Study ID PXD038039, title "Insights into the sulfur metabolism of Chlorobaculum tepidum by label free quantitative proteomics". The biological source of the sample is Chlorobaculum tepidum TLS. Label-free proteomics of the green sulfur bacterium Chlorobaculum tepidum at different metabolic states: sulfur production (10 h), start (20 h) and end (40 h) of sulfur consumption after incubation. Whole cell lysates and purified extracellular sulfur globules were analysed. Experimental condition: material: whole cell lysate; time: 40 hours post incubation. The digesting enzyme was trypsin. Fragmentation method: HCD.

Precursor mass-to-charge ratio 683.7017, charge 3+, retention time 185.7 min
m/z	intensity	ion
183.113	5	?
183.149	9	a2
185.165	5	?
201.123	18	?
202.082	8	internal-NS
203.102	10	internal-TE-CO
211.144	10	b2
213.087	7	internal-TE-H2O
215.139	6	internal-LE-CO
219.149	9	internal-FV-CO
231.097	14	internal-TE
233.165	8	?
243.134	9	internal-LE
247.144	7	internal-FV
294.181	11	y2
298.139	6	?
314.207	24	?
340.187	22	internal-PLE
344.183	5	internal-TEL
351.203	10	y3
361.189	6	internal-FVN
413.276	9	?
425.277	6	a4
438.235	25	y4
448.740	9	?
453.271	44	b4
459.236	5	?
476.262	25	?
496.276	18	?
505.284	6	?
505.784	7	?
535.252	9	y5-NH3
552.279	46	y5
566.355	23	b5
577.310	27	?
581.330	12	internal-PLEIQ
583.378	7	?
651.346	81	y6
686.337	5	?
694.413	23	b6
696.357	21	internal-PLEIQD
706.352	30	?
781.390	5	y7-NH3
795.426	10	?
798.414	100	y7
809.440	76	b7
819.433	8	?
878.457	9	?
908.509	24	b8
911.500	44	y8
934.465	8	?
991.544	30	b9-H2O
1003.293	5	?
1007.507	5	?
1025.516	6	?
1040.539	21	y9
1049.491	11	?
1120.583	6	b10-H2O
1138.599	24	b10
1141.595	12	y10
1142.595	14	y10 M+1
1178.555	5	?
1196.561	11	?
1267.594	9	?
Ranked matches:
1) IPLEIQDVTELFVNSGFK | 98%
Elemental formula: C95H149N21O29; Monoisotopic mass: 2048.0830 Da; Precursor error: +0.1 ppm; Protein match: Aspartate--tRNA(Asp/Asn) ligase (aspS, Q8KCT7); Protein's organism: Chlorobaculum tepidum; Neutral mass: 2048.083 Da; Order taken from the database: I1-P2, L3-E4, F17-K18
Likely co-fragmented peptide: SLLVIGSLAFDDIETPFGR (3+, m/z 684.03): b2 201.123, b3 314.207, b4 413.276, y4 476.262, y5 577.310, b6 583.378, y6 706.352, y7 819.433, y8 934.465, y9 1049.491, y10 1196.561, y11 1267.594